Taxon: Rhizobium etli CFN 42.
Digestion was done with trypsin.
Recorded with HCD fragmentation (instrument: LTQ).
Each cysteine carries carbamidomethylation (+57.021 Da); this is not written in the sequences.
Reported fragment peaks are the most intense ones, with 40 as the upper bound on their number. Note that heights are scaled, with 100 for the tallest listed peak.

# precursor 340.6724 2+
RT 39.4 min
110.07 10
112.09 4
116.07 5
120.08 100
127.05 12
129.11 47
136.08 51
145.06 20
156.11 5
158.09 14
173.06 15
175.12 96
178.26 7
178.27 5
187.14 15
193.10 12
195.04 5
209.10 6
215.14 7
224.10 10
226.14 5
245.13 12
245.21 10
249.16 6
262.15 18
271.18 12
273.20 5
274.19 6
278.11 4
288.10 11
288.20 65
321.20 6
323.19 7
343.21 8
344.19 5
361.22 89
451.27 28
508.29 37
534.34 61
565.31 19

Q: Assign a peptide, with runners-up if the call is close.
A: DGGHVPV, 0.95

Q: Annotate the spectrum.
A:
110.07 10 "imm. H"
112.09 4 "?"
116.07 5 "?"
120.08 100 "?"
127.05 12 "?"
129.11 47 "?"
136.08 51 "?"
145.06 20 "a2"
156.11 5 "?"
158.09 14 "?"
173.06 15 "b2"
175.12 96 "?"
178.26 7 "?"
178.27 5 "?"
187.14 15 "?"
193.10 12 "?"
195.04 5 "?"
209.10 6 "?"
215.14 7 "y2"
224.10 10 "?"
226.14 5 "y4 2+"
245.13 12 "?"
245.21 10 "?"
249.16 6 "?"
262.15 18 "?"
271.18 12 "?"
273.20 5 "?"
274.19 6 "?"
278.11 4 "?"
288.10 11 "?"
288.20 65 "?"
321.20 6 "?"
323.19 7 "?"
343.21 8 "?"
344.19 5 "?"
361.22 89 "?"
451.27 28 "y4"
508.29 37 "y5"
534.34 61 "?"
565.31 19 "y6"

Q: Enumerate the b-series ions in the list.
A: b2.

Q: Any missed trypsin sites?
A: None present.